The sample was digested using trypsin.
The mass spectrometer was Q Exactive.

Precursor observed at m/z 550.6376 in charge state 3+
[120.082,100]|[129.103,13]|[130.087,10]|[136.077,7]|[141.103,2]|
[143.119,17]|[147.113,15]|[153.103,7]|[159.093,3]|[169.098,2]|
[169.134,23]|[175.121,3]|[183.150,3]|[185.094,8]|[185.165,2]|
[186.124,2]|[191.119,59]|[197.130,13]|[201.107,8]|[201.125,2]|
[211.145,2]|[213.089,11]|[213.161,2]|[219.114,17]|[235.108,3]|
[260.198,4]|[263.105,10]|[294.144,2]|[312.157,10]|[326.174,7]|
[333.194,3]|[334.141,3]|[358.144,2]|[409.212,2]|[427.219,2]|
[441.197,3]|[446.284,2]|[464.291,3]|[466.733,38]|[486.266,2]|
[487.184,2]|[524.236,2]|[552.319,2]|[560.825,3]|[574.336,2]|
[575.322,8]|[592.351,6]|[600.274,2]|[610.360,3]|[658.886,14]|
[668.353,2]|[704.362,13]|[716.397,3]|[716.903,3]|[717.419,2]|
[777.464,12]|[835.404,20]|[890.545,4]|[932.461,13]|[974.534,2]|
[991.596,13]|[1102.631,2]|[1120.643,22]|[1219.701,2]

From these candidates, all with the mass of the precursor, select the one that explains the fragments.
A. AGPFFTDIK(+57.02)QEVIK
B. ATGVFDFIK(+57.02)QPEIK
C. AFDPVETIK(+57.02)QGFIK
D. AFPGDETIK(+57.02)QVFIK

C, which is AFDPVETIK(+57.02)QGFIK.

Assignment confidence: 0.90
Fragment annotation: 120.082 -> immonium F, 129.103 -> y1-H2O, 130.087 -> y1-NH3, 147.113 -> y1, 169.134 -> internal PV-CO, 185.094 -> internal DP-CO, 191.119 -> a2, 197.130 -> internal PV, 213.089 -> internal DP, 219.114 -> b2, 235.108 -> internal FD-CO, 260.198 -> y2, 263.105 -> internal FD, 312.157 -> internal DPV, 326.174 -> internal PVE, 334.141 -> b3, 427.219 -> internal PVET, 441.197 -> internal DPVE, 464.291 -> y4, 560.825 -> y9(2+), 575.322 -> y5-NH3, 592.351 -> y5, 610.360 -> y10(2+), 658.886 -> y11(2+), 716.397 -> y12(2+), 716.903 -> y12(2+) isotope, 777.464 -> y6, 890.545 -> y7, 991.596 -> y8, 1102.631 -> y9-H2O, 1120.643 -> y9, 1219.701 -> y10